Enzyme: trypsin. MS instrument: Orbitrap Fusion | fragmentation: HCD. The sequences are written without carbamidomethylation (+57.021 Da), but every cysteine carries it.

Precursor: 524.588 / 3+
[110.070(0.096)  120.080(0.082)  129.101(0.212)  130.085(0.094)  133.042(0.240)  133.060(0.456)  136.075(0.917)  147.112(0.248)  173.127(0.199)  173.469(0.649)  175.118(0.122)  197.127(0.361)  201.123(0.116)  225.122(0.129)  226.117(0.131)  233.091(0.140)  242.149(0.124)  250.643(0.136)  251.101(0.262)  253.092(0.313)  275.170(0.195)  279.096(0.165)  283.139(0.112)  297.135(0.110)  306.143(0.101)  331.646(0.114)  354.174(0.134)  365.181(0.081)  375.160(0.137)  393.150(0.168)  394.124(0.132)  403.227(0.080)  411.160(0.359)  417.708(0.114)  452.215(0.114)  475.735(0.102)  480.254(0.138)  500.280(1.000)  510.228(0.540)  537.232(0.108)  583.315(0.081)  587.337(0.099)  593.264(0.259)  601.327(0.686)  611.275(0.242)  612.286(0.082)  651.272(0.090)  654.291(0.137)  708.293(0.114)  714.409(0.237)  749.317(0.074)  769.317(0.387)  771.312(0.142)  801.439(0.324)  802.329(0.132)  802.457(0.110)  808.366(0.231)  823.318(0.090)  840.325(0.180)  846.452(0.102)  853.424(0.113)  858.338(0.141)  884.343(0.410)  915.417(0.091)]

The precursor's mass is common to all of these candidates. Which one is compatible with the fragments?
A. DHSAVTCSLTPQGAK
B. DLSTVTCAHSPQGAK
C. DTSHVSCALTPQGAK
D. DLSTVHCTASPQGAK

Choose A, DHSAVTCSLTPQGAK. How many b and y ions does each candidate match? 15 for A, 5 for B, 8 for C and 5 for D.

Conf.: confident
Peak assignments:
ion	m/z
y1	147.112
y3	275.170
y4	403.227
y5	500.280
y5 2+	250.643
y6	601.327
y7	714.409
y8	801.439
b2	253.092
b4	411.160
b5	510.228
b6	611.275
b6 2+	306.143
b7	771.312
b8	858.338
y1-H2O	129.101
y1-NH3	130.085
y2-NH3	201.123
y6-H2O	583.315
b4-H2O	393.150
b6-H2O	593.264
b6-H2O 2+	297.135
b8-H2O	840.325
internal PQ	226.117
internal PQG	283.139
internal PQGA	354.174
imm. H	110.070
imm. C(cam)	133.042